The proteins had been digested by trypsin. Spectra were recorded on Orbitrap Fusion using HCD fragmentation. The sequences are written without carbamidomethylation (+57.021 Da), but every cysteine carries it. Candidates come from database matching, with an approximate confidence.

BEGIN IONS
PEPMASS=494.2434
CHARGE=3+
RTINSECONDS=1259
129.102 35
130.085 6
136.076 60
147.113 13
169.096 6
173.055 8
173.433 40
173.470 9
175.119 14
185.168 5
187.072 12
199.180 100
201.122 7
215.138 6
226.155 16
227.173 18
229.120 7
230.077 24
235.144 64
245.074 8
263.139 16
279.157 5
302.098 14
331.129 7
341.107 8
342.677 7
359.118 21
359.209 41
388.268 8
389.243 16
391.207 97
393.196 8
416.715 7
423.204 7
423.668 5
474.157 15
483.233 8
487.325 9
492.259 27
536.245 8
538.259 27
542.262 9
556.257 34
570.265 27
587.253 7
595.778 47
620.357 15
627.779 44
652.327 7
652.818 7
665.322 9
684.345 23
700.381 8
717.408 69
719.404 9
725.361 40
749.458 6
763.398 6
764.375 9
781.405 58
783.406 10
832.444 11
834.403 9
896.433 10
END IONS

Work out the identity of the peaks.
- y1, 175.119
- y3, 393.196
- y4, 556.257
- y5, 684.345
- y5(2+), 342.677
- y6, 781.405
- y6(2+), 391.207
- y7, 896.433
- y10(2+), 570.265
- y11(2+), 627.779
- b2, 227.173
- y4-CH4SO, 492.259
- y5-CH4SO, 620.357
- y6-CH4SO, 717.408
- y6-NH3, 764.375
- y6-CH4SO(2+), 359.209
- y11-CH4SO(2+), 595.778
- b10-NH3(2+), 536.245
- a2, 199.180
- internal DGG, 230.077
- internal GED, 302.098
- immonium Y, 136.076

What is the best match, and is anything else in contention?
LLDGGEDPKYM(ox)AR
Match confidence: 0.99

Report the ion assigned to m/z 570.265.
The peak at m/z 570.265 is assigned to y10(2+), which represents the last 10 residues (GGEDPKYMAR), charge 2+.

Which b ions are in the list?
b2.

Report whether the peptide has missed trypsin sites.
1: after K9.